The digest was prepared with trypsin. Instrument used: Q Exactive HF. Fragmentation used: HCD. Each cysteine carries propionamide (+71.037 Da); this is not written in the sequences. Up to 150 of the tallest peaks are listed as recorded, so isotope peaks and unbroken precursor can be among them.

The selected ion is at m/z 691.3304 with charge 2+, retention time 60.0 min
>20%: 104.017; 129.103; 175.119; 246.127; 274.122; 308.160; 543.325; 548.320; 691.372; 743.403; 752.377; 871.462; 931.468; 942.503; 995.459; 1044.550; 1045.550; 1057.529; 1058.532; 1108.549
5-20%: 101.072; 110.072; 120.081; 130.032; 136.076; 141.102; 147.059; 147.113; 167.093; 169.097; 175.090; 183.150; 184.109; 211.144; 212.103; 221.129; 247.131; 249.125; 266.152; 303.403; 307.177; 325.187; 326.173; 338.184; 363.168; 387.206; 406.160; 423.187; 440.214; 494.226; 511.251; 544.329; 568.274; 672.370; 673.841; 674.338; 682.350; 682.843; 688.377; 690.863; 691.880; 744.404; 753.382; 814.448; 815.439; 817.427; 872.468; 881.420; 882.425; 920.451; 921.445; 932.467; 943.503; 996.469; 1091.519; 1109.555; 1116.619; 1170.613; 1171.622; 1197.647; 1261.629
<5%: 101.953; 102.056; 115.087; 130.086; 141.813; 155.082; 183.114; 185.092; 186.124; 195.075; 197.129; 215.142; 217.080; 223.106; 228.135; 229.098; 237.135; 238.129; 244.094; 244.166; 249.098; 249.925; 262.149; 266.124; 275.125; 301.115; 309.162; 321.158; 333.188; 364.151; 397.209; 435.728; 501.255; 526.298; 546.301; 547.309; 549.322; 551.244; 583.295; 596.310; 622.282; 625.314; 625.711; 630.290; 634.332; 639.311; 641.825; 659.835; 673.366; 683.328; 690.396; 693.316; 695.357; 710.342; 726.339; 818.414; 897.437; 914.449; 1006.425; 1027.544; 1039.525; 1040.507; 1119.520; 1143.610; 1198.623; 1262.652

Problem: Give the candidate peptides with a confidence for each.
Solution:
* CVLNEGM[Oxidation]PIYR 90%

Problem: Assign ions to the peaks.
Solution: immonium E at 102.06, immonium Y at 136.08, a1 at 147.06, y1 at 175.12, a2 at 246.13, a2 isotope at 247.13, b2 at 274.12, b2 isotope at 275.13, internal NEG at 301.12, y2-NH3 at 321.16, y2 at 338.18, b3 at 387.21, b4 at 501.26, y4 at 548.32, y4 isotope at 549.32, b5 at 630.29, y6-CH4SO at 688.38, y5 at 695.36, y6 at 752.38, y6 isotope at 753.38, y7-CH4SO at 817.43, y7 at 881.42, y7 isotope at 882.43, y8-CH4SO at 931.47, y8-CH4SO isotope at 932.47, y8 at 995.46, y8 isotope at 996.47, y9-CH4SO at 1044.55, y9-CH4SO isotope at 1045.55, y9-NH3 at 1091.52, y9 at 1108.55, y9 isotope at 1109.56, y10-CH4SO at 1143.61

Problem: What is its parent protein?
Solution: DnaJ homolog subfamily A member 1 (DNAJA1, P31689), residues 302 to 312.

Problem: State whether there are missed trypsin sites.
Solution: Missed sites: 0.